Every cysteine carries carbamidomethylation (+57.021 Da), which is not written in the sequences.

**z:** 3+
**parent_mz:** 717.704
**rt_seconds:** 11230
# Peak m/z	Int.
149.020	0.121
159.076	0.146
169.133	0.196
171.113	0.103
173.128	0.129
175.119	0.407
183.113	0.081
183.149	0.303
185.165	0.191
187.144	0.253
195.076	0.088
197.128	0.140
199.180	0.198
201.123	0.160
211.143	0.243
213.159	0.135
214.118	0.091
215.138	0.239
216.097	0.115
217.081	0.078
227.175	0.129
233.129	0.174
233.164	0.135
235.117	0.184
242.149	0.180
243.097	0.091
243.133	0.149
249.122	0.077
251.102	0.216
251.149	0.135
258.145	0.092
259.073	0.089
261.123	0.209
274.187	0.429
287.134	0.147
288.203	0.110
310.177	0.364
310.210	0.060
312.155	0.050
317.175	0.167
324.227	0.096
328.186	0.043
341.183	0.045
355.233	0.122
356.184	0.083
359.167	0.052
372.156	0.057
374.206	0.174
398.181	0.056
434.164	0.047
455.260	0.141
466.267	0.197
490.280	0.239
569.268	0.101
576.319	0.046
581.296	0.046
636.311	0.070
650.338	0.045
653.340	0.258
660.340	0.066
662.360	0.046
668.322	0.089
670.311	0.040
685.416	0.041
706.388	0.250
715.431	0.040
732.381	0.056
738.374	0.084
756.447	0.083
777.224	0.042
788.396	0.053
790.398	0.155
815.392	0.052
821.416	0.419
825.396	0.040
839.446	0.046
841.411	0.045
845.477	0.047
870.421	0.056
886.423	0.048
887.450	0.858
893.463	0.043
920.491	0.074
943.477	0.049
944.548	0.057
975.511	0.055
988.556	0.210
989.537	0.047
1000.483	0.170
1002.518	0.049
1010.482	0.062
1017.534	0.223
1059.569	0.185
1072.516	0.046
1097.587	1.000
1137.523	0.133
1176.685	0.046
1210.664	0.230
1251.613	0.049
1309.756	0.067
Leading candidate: SAQM(+15.99)LLQLLHNAFSN(+0.98)GVYK, probability 90%
PTMs: oxidation on M4 and deamidation on N15
Monoisotopic mass: 2150.0830 Da
Share of listed intensity explained: 12%
Bond coverage: 13 of 18
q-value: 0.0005
Precursor neutral mass: 2150.090 Da
Fragment assignments:
y(2) 310.18
y(4) 466.27
y(9) 1000.48
b(3) 287.13
b(2) 159.08
y(10) 1137.52
y(10)²⁺ 569.27
y(6) 668.32
b(6) 660.34
b(7) 788.40
y(7) 815.39
y(8) 886.42
b(4) 434.16
b(10)²⁺ 576.32
y(5) 581.30

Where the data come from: Species: Schistosoma mansoni. Experimental condition: material: male head; time: adult, 45 days after mouse infection; sex: male. The protease used was trypsin.